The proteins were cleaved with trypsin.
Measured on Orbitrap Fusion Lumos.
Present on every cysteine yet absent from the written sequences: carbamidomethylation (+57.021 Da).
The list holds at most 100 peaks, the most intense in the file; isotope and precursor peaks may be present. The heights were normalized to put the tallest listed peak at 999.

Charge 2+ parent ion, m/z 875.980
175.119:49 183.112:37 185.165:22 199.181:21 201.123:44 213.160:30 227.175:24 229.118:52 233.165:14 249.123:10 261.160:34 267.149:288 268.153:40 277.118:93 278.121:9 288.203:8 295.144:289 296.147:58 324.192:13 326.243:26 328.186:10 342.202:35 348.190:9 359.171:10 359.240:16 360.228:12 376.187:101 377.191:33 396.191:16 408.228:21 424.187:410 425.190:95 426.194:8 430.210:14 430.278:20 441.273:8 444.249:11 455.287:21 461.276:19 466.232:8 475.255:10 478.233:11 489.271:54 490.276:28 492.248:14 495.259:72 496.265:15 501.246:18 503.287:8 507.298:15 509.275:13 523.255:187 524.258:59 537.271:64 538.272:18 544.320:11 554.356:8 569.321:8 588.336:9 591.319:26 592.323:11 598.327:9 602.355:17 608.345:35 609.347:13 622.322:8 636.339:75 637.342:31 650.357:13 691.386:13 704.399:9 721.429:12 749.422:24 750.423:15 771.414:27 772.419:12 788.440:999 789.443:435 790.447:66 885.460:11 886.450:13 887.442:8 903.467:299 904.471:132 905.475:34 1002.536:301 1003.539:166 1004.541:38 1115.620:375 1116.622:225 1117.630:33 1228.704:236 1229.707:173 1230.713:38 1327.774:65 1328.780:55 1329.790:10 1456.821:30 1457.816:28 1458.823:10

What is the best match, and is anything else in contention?
FFEVILVDPFNAAIR
Estimated confidence: 0.99

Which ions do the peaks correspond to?
| m/z | ion |
|---|---|
| 175.119 | y_1 |
| 185.165 | internal-VI-28 |
| 199.181 | internal-IL-28 |
| 201.123 | internal-EV-28 |
| 213.160 | internal-VI |
| 227.175 | internal-IL |
| 229.118 | internal-EV |
| 249.123 | internal-FE-28 |
| 267.149 | a_2 |
| 268.153 | a_2 iso1 |
| 277.118 | internal-FE |
| 278.121 | internal-FE iso1 |
| 288.203 | y_2 |
| 295.144 | b_2 |
| 296.147 | b_2 iso1 |
| 324.192 | internal-EVI-18 |
| 326.243 | internal-VIL |
| 328.186 | internal-LVD |
| 342.202 | internal-EVI |
| 359.171 | internal-PFN |
| 359.240 | y_3 |
| 376.187 | internal-FEV |
| 377.191 | internal-FEV iso1 |
| 396.191 | a_3 |
| 424.187 | b_3 |
| 425.190 | b_3 iso1 |
| 426.194 | b_3 iso2 |
| 430.210 | internal-PFNA |
| 430.278 | y_4 |
| 441.273 | internal-ILVD |
| 455.287 | internal-EVIL |
| 489.271 | internal-FEVI |
| 490.276 | internal-FEVI iso1 |
| 495.259 | a_4 |
| 496.265 | a_4 iso1 |
| 501.246 | internal-PFNAA |
| 523.255 | b_4 |
| 524.258 | b_4 iso1 |
| 544.320 | y_5 |
| 608.345 | a_5 |
| 609.347 | a_5 iso1 |
| 636.339 | b_5 |
| 637.342 | b_5 iso1 |
| 691.386 | y_6 |
| 721.429 | a_6 |
| 749.422 | b_6 |
| 750.423 | b_6 iso1 |
| 771.414 | y_7-17 |
| 772.419 | y_7-17 iso1 |
| 788.440 | y_7 |
| 789.443 | y_7 iso1 |
| 790.447 | y_7 iso2 |
| 885.460 | y_8-18 |
| 903.467 | y_8 |
| 904.471 | y_8 iso1 |
| 905.475 | y_8 iso2 |
| 1002.536 | y_9 |
| 1003.539 | y_9 iso1 |
| 1004.541 | y_9 iso2 |
| 1115.620 | y_10 |
| 1116.622 | y_10 iso1 |
| 1117.630 | y_10 iso2 |
| 1228.704 | y_11 |
| 1229.707 | y_11 iso1 |
| 1230.713 | y_11 iso2 |
| 1327.774 | y_12 |
| 1328.780 | y_12 iso1 |
| 1329.790 | y_12 iso2 |
| 1456.821 | y_13 |
| 1457.816 | y_13 iso1 |
| 1458.823 | y_13 iso2 |

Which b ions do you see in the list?
b2, b3, b4, b5 and b6.

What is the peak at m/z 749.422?
The signal at m/z 749.422 is annotated b_6: the first 6 residues (FFEVIL), charge 1+.

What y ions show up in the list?
y1, y2, y3, y4, y5, y6, y7, y8, y9, y10, y11, y12 and y13.